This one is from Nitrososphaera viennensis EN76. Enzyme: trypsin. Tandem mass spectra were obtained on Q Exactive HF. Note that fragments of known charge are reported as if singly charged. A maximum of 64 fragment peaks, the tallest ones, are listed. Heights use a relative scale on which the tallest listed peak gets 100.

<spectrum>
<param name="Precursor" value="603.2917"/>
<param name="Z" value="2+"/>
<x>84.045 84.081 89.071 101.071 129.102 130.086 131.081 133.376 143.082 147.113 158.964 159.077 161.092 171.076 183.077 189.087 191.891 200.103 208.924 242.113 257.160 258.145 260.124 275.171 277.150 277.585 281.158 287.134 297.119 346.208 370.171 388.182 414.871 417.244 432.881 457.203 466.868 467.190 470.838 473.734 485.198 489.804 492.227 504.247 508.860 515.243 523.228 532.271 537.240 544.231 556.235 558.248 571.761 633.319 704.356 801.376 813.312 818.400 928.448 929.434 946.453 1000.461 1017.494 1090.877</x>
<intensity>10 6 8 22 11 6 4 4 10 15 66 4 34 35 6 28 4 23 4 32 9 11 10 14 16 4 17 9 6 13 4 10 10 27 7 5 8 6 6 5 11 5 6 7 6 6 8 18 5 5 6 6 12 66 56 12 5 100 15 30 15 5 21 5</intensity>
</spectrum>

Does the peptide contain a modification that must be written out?
Modifications to report: none.

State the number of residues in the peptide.
12 amino acid residues.

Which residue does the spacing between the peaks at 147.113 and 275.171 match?
The residue matching the gap of 128.058 is glutamine (Q), residue mass 128.059.

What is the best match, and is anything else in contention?
TSAQNATDAAQK
Confidence: very high
Other possibilities: none

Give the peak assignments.
84.045 -> imm. Q-NH3; 84.081 -> imm. K-NH3; 101.071 -> imm. Q; 129.102 -> y1-H2O; 130.086 -> y1-NH3; 131.081 -> internal SA-CO; 143.082 -> internal AA; 147.113 -> y1; 159.077 -> internal SA; 161.092 -> a2; 171.076 -> b2-H2O; 189.087 -> b2; 200.103 -> internal AQ; 242.113 -> b3-H2O; 257.160 -> y2-H2O; 258.145 -> y2-NH3; 260.124 -> b3; 275.171 -> y2; 287.134 -> internal SAQ; 346.208 -> y3; 370.171 -> b4-H2O; 388.182 -> b4; 417.244 -> y4; 473.734 -> y9 2+; 485.198 -> b5-NH3; 515.243 -> y5-NH3; 532.271 -> y5; 556.235 -> b6-NH3; 633.319 -> y6; 704.356 -> y7; 801.376 -> y8-NH3; 818.400 -> y8; 928.448 -> y9-H2O; 929.434 -> y9-NH3; 946.453 -> y9; 1000.461 -> y10-NH3; 1017.494 -> y10

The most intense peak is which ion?
The m/z 818.400 peak is y8, meaning the last 8 residues (NATDAAQK), charge 1+.

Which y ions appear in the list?
y1, y2, y3, y4, y5, y6, y7, y8, y9 and y10.

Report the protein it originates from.
Uncharacterized protein (NVIE_014340, A0A060HK50), residues 178 to 189.

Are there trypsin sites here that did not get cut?
None.